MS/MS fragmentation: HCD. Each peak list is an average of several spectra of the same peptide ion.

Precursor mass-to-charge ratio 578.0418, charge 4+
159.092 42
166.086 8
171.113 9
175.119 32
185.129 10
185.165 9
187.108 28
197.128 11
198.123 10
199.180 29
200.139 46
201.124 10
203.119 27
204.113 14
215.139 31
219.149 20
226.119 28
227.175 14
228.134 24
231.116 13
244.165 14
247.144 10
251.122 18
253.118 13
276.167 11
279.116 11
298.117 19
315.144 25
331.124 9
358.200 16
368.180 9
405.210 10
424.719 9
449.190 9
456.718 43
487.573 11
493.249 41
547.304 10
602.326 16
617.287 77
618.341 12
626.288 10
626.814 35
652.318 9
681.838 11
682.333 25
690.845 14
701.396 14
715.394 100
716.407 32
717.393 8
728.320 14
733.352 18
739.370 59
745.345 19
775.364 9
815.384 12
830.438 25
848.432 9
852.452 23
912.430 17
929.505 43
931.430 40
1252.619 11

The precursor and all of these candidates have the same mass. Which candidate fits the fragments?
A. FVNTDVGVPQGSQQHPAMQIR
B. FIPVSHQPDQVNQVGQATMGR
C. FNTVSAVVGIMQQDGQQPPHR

A fits best. Matched b and y ions by option: 13 for A, 4 for B and 1 for C.

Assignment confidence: 0.99
Annotated peaks: y1 = 175.119; a2 = 219.149; b2 = 247.144; internal NTD = 331.124; y6^2+ = 358.200; y13^3+ = 493.249; y4 = 547.304; y5 = 618.341; internal PQGSQQ = 626.288; y11^2+ = 626.814; y12-18^2+ = 681.838; y12-17^2+ = 682.333; y12^2+ = 690.845; y6 = 715.394; y6 13C = 716.407; b7 = 733.352; y13^2+ = 739.370; y7 = 852.452; y11 = 1252.619